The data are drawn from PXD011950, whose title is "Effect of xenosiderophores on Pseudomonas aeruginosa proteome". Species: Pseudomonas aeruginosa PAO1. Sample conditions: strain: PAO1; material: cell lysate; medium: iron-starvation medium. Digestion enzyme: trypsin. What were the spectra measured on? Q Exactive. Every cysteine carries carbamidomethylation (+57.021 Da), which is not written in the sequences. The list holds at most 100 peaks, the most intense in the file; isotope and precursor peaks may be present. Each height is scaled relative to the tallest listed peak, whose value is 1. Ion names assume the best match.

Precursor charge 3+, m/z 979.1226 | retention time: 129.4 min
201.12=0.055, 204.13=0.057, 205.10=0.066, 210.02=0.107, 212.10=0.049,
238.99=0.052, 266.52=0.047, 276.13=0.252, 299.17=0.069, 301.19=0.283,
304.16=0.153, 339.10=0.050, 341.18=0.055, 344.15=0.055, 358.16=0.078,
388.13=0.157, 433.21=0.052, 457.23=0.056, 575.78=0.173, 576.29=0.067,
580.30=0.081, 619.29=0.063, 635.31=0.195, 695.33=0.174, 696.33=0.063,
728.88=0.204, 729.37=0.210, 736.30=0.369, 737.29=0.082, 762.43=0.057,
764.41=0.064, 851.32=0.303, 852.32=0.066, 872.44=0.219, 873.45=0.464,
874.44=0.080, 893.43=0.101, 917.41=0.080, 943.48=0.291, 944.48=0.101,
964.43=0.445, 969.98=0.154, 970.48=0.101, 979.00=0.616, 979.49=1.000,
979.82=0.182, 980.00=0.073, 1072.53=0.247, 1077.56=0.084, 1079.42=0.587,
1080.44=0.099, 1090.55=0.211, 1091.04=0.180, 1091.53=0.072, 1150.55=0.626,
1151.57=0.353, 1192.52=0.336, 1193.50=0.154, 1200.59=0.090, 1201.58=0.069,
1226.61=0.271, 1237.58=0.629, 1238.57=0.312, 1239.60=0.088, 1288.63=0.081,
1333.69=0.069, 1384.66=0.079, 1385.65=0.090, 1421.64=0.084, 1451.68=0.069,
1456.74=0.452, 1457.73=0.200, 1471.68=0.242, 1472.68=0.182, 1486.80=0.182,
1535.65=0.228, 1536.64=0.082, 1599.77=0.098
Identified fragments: 304.16 = y2+ +ER, 580.30 = y4+ +YL, 695.33 = y5+ +D, 1150.55 = y9+, 575.78 = y9++, 1237.58 = y10+ +S, 619.29 = y10++, 1384.66 = y11+ +F, 1471.68 = y12+ +S, 1599.77 = y13+ +Q, 205.10 = b2+ +GF, 276.13 = b3+ +A, 299.17 = QAV internal, 433.21 = FAVD internal, 576.29 = y9++ M+1, 696.33 = y5+ M+1, 1472.68 = y12+ M+1
First choice: GFAVDGAEGFSQAVQSFSPNMLDYLER - 90%
Calculated monoisotopic mass: 2934.3494 Da; Precursor mass error: -1.2 ppm; Backbone bonds with an ion: 10 of 26; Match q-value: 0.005; Protein's organism: Pseudomonas aeruginosa; Order taken from the database: G1-F2, V4-V14, P19-L22, Y24-L25, E26-R27
Apparently also in the isolation window: GVTTREDLAEQSIDDLLDIDGMDEER/3 at m/z 979.12, with 851.32 = y7+, 872.44 = b8+, 943.48 = b9+, 1072.53 = b10+, 1079.42 = y9+, 1200.59 = b11+, 1535.65 = y13+